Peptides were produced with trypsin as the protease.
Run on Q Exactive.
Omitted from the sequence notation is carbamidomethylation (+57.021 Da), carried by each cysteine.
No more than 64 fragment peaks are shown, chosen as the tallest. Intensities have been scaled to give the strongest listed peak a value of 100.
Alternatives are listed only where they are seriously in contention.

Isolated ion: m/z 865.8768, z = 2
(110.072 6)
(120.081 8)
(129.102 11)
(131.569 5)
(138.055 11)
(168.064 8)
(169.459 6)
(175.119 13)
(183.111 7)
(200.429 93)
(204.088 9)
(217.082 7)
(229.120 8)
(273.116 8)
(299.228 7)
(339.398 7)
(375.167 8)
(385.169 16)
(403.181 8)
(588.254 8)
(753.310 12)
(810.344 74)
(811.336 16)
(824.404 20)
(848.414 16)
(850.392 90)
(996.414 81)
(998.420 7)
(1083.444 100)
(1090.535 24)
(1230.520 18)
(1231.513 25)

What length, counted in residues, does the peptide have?
It contains 15 residues.

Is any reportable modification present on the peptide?
Negative.

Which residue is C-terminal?
Arginine (R).

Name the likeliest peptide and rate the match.
LDTGNFSWGSECTTR (near certain)

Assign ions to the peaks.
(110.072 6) [?]
(120.081 8) [F immonium]
(129.102 11) [?]
(131.569 5) [?]
(138.055 11) [?]
(168.064 8) [?]
(169.459 6) [?]
(175.119 13) [y1]
(183.111 7) [?]
(200.429 93) [?]
(204.088 9) [?]
(217.082 7) [DT internal]
(229.120 8) [b2]
(273.116 8) [?]
(299.228 7) [?]
(339.398 7) [?]
(375.167 8) [?]
(385.169 16) [?]
(403.181 8) [?]
(588.254 8) [?]
(753.310 12) [y6]
(810.344 74) [y7]
(811.336 16) [?]
(824.404 20) [?]
(848.414 16) [?]
(850.392 90) [?]
(996.414 81) [y8]
(998.420 7) [?]
(1083.444 100) [y9]
(1090.535 24) [?]
(1230.520 18) [y10]
(1231.513 25) [y10+i]

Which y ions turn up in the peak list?
y1, y6, y7, y8, y9 and y10.